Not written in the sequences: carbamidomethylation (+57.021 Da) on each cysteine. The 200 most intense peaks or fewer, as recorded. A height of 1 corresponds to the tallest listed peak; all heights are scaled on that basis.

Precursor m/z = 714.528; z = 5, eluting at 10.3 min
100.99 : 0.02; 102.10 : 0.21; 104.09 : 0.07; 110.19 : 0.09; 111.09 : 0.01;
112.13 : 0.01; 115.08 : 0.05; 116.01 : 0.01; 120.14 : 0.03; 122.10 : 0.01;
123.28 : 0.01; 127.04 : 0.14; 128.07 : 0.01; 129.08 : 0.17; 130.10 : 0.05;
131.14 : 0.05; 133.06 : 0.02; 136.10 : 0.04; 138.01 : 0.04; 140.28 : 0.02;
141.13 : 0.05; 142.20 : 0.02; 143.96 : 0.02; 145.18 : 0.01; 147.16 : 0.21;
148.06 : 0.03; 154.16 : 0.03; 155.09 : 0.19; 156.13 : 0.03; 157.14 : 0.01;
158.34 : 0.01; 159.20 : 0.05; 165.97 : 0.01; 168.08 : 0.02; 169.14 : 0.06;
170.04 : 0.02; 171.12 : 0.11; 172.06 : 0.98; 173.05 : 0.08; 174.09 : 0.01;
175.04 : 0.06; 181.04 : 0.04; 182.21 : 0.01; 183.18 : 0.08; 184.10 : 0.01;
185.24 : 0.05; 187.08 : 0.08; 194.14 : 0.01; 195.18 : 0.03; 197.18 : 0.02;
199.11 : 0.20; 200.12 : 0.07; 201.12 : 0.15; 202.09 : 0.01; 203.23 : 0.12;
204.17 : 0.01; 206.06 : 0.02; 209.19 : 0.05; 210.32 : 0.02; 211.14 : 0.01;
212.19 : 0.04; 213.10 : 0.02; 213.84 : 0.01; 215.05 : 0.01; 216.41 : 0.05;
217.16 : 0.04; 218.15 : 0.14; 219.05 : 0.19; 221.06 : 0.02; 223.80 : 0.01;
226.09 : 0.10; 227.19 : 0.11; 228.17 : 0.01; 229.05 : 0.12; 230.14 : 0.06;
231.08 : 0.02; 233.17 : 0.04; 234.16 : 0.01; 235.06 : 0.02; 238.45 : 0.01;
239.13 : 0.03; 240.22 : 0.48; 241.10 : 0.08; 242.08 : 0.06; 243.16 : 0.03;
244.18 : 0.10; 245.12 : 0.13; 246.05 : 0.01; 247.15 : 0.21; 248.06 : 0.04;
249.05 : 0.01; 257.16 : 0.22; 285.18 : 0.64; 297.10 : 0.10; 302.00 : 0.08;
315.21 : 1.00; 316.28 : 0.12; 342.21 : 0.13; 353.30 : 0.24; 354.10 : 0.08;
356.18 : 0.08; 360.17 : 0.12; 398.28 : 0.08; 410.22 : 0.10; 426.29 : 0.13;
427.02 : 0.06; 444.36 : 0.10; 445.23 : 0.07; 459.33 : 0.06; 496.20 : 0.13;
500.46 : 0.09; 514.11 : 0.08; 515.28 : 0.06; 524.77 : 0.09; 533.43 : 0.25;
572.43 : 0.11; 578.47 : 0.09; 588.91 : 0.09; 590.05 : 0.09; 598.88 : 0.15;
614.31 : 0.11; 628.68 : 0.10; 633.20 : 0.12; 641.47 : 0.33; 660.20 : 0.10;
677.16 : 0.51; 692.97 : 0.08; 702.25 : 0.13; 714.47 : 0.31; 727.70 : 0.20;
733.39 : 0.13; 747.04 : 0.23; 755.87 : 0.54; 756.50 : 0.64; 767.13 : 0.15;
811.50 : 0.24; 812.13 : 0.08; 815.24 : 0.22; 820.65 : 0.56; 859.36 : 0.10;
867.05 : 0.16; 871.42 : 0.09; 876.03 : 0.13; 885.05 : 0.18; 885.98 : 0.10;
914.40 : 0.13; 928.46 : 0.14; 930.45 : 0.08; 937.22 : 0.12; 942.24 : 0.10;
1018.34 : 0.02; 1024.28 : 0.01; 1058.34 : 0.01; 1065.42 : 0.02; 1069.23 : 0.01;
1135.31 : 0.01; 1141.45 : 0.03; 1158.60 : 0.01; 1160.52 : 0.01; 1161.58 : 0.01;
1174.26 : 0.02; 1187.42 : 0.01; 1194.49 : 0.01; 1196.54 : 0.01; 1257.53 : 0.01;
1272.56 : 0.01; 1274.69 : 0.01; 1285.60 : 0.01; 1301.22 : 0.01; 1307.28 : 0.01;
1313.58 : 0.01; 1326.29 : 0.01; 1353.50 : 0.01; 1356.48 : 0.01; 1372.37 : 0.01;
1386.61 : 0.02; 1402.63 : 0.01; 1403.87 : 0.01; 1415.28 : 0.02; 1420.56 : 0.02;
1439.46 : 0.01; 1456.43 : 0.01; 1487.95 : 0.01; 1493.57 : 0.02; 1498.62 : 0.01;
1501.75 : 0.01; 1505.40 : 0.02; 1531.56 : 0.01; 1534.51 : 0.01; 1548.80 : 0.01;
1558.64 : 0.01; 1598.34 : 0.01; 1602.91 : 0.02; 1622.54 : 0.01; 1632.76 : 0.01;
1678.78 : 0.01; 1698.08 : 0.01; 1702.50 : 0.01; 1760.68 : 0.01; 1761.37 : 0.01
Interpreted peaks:
  147.16 y1 +K
  218.15 y2 +A
  315.21 y3 +P
  444.36 y4 +E
  572.43 y5 +K
  871.42 y8 +GQN
  928.46 y9 +G
  533.43 y10²⁺ +H
  641.47 y12²⁺ +SE
  677.16 y13²⁺ +A
  727.70 y14²⁺ +T
  755.87 y15²⁺ +G
  820.65 y16²⁺ +E
  885.05 y17²⁺ +E
  942.24 y18²⁺ +N
  172.06 b2 +GN
  285.18 b3 +I
  398.28 b4 +L
  129.08 y1-H2O
  201.12 y2-NH3
  426.29 y4-H2O
  811.50 y16-H2O²⁺
  876.03 y17-H2O²⁺
  154.16 b2-H2O
  155.09 b2-NH3
  496.20 b5-NH3
  143.96 a2
  257.16 a3 or b5²⁺
  628.68 y18³⁺ or b11²⁺
  104.09 imm M
  110.19 imm H
Possible identities:
1. GNILDMVLREDGEDENEEGTASEHGGQNKEPAK	0.99
Molecular formula: C144H230N44O60S
Calculated mass: 3567.6020 Da
Share of listed intensity explained: 45%
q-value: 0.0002
Measured neutral mass: 3567.604 Da
Order not shown by the fragments: G1-N2, D5-E15, S22-E23, G26-N28

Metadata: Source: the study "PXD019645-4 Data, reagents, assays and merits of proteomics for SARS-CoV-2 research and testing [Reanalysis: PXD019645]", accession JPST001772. Proteins were proteolysed with trypsin. MS used: Orbitrap Fusion Lumos. Fragment masses are of low resolution, good to about 0.5 m/z.